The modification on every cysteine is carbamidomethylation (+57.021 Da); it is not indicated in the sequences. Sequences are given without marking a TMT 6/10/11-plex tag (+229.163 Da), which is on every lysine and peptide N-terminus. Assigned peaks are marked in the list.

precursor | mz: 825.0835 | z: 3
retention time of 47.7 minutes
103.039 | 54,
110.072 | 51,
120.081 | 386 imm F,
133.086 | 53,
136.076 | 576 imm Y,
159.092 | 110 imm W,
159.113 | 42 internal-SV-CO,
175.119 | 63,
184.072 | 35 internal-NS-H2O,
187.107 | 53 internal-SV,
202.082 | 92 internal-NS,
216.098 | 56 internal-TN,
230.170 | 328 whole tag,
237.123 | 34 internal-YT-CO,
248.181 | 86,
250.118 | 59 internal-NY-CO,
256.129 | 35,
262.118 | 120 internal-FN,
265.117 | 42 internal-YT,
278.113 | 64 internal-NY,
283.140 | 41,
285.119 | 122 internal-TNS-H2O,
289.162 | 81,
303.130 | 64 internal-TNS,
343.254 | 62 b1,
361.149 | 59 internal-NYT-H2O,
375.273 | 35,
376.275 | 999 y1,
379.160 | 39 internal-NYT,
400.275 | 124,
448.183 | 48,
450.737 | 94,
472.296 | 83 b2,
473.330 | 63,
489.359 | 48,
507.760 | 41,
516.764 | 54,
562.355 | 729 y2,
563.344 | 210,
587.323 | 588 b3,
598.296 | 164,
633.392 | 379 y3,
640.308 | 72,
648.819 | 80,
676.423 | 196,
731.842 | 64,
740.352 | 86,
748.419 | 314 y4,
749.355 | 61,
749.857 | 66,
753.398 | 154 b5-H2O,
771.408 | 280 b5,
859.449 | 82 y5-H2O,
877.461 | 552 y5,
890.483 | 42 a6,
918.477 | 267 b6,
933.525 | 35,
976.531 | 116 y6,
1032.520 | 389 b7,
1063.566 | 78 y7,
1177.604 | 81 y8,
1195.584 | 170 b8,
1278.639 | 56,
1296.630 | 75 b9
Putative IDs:
1) LEDPSFNYTNSVEDAWK [0.99]
Mods: only the fixed ones
Monoisotopic mass: 2472.2215 Da
Bond coverage: 15 of 16
Neutral mass: 2472.229 Da
Order not fixed by the main ion series: P4-S5

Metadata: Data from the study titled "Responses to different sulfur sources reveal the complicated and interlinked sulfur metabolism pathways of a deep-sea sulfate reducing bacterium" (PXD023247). The analysed material came from Oceanidesulfovibrio marinus. Sample details: run type: fraction series; strain: CS1; material: cells. The proteins underwent trypsin digestion. Acquired on Q Exactive Plus with HCD.